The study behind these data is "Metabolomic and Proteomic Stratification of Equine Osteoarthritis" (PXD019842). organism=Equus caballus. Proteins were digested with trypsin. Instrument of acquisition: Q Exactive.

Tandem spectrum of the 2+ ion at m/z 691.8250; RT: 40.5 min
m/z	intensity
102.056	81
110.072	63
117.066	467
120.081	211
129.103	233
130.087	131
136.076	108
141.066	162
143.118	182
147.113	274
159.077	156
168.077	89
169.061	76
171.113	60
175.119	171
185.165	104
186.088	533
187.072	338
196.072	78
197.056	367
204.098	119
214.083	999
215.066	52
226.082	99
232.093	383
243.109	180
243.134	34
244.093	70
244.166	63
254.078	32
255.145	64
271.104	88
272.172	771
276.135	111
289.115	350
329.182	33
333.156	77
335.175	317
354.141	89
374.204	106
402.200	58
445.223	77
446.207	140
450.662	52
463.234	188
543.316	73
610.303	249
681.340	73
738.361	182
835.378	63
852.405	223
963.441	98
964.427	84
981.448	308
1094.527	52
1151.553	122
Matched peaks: y1+ +K = 147.11 | y3+ +GM = 335.18 | y4+ +Q = 463.23 | y5+ +F = 610.30 | y6+ +A = 681.34 | y7+ +G = 738.36 | y8+ +N = 852.41 | y9+ +E = 981.45 | y10+ +I = 1094.53 | y11+ +G = 1151.55 | b2+ +(+57.02)-SS = 232.09 | b3+ +G = 289.12 | b4+ +I = 402.20 | y1-H2O+ = 129.10 | y1-NH3+ = 130.09 | y4-H2O+ = 445.22 | y4-NH3+ = 446.21 | y8-NH3+ = 835.38 | y9-H2O+ = 963.44 | y9-NH3+ = 964.43 | b2-H2O+ = 214.08 | b3-H2O+ = 271.10 | a1+ = 117.07 | a2+ = 204.10 | a4+ = 374.20 | internal-GI-CO = 143.12 | internal-GI = 171.11 | internal-QG = 186.09 | internal-EN-H2O = 226.08 | internal-NGA = 243.11 | internal-IE = 243.13 | internal-EN = 244.09 | internal-FQ = 276.14 | internal-FQG = 333.16 | Imm-E = 102.06 | Imm-F = 120.08
Peptide candidates: {"(+57.02)-SSGIENGAFQGMK": "65%"}